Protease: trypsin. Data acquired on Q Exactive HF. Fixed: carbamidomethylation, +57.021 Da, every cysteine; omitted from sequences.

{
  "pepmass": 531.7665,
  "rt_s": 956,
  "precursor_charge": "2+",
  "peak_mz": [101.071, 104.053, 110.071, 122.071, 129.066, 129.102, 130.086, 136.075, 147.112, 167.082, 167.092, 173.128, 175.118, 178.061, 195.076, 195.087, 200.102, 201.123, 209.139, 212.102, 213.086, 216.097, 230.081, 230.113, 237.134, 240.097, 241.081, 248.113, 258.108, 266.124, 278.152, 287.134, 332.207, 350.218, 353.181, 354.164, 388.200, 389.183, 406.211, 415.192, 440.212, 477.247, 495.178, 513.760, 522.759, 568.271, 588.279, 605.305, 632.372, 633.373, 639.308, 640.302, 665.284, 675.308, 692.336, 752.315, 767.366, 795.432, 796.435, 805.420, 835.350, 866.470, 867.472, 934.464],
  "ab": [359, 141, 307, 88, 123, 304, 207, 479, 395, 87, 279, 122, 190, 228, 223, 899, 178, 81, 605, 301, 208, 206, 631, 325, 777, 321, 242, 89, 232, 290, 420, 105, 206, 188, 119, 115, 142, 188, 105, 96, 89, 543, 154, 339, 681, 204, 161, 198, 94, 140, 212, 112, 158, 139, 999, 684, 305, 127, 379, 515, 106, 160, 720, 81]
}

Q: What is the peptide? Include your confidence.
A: QELMEERK (98%)

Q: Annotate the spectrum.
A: 101.07: a1, 104.05: immonium M, 129.10: y1-H2O, 130.09: y1-NH3, 147.11: y1, 230.11: a2, 240.10: b2-H2O, 241.08: b2-NH3, 258.11: b2, 353.18: b3-H2O, 354.16: b3-NH3, 415.19: int(EER), 522.76: prec-H2O++, 675.31: y5-NH3, 692.34: y5, 805.42: y6, 934.46: y7
Probably co-isolated: GHAYTVTGVR [z=2] - 175.12: y1, 195.09: b2, 266.12: b3, 632.37: y6, 795.43: y7, 866.47: y8